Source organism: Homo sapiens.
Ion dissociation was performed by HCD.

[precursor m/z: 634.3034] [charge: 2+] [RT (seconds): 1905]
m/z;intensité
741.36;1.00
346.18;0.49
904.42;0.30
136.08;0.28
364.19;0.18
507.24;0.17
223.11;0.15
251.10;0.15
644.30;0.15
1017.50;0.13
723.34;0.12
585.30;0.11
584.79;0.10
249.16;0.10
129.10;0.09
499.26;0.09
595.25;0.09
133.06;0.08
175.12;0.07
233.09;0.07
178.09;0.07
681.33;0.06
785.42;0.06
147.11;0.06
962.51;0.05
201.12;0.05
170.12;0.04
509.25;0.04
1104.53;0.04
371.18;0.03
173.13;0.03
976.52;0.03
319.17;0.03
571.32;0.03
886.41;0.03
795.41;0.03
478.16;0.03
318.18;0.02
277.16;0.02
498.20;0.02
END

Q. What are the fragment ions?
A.
129.10  y_1-H2O
136.08  immonium Y
147.11  y_1
173.13  int. SI-CO
201.12  int. SI
223.11  a_2
233.09  b_2-H2O
249.16  int. IY-CO
251.10  b_2
277.16  int. IY
346.18  b_3-H2O
364.19  b_3
371.18  y_7²⁺
507.24  y_5
509.25  y_9²⁺
595.25  int. PHGSTD
644.30  y_6
723.34  y_7-H2O
741.36  y_7
886.41  y_8-H2O
904.42  y_8
1017.50  y_9
1104.53  y_10

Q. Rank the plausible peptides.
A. YSIYPHGSTDK (near certain, 99%)

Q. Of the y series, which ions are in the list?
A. y1, y5, y6, y7, y8, y9 and y10.

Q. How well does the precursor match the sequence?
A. The error is +3.3 ppm, given a calculated m/z of 634.3013.

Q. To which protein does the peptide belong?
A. Proteasome subunit beta type-7 (PSMB7, Q99436), residues 154 to 164.

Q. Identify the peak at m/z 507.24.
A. m/z 507.24, ion y_5, the last 5 residues (GSTDK), charge 1+.